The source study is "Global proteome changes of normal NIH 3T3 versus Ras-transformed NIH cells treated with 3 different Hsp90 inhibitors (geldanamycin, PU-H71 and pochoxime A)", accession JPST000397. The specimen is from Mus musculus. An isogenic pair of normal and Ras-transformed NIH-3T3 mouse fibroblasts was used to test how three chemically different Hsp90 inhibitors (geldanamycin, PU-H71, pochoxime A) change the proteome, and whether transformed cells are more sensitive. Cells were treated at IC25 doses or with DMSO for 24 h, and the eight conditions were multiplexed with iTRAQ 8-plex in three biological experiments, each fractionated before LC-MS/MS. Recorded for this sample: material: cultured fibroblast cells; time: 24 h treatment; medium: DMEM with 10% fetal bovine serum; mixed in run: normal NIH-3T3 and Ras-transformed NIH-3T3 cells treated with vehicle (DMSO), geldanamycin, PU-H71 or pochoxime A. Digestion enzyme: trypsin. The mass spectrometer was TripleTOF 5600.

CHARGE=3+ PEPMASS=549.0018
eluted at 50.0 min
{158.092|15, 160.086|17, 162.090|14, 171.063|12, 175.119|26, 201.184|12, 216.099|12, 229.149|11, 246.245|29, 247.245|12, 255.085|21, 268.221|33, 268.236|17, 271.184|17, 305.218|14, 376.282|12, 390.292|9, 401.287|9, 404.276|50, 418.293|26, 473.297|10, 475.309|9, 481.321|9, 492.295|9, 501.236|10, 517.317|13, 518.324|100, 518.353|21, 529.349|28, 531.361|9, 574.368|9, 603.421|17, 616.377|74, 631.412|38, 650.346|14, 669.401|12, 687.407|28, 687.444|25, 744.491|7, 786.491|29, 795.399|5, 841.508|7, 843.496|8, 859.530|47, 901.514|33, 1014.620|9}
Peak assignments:
175.119 → y1
401.287 → y3
529.349 → y5
616.377 → y6
687.407 → y7
786.491 → y8
901.514 → y9
404.276 → b1
518.324 → b2
631.412 → b3
744.491 → b4
859.530 → b5
158.092 → y1-NH3
669.401 → y7-H2O
841.508 → b5-H2O
376.282 → a1
603.421 → a3
216.099 → int(ASG)
Rank 1: [iTRAQ8plex]-VNILDVASGALLR
Est. probability: 0.99
Modified residues: an iTRAQ 8-plex tag on the N-terminus | Calculated monoisotopic mass: 1643.9877 Da | Precursor error: -2.5 ppm | Intensity explained: 57% | From protein: Transducin beta-like protein 3 (Tbl3, Q8C4J7) | Residues: 47-59 | Protein's organism: Mus musculus | Precursor neutral mass: 1643.984 Da